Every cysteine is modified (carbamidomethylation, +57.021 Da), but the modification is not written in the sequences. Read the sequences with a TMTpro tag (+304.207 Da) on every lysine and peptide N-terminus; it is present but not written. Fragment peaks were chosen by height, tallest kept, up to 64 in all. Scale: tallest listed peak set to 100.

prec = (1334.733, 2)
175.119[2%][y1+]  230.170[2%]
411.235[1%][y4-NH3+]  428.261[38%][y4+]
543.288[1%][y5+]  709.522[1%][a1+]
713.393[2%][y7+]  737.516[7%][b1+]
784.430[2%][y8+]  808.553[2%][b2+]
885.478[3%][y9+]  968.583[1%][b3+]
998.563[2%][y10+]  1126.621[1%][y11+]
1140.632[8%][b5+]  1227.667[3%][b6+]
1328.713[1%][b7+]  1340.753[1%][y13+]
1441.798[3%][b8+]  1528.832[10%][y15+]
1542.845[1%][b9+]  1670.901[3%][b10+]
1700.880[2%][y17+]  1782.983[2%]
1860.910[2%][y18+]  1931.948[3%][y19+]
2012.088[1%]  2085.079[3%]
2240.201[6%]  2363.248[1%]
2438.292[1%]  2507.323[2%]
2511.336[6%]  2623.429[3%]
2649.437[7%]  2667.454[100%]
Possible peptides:
  KACGDSTLTQITAGLDPVGR [99%]
Calculated mass: 2667.4511 Da
Cleavages seen: 15 of 19
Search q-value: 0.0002
Species: Rattus norvegicus

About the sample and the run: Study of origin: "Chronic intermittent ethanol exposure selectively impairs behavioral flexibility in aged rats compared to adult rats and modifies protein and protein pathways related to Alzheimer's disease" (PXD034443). The sample was obtained from Rattus norvegicus. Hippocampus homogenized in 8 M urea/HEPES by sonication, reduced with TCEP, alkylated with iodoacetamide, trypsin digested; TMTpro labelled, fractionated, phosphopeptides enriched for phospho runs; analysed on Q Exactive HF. Recorded for this sample: material: hippocampus; time: young adult (8 weeks old at start); tmt mix: ethanol gavage and water gavage rats; fraction: 8. Protease for the digest: trypsin. The data come from Q Exactive HF.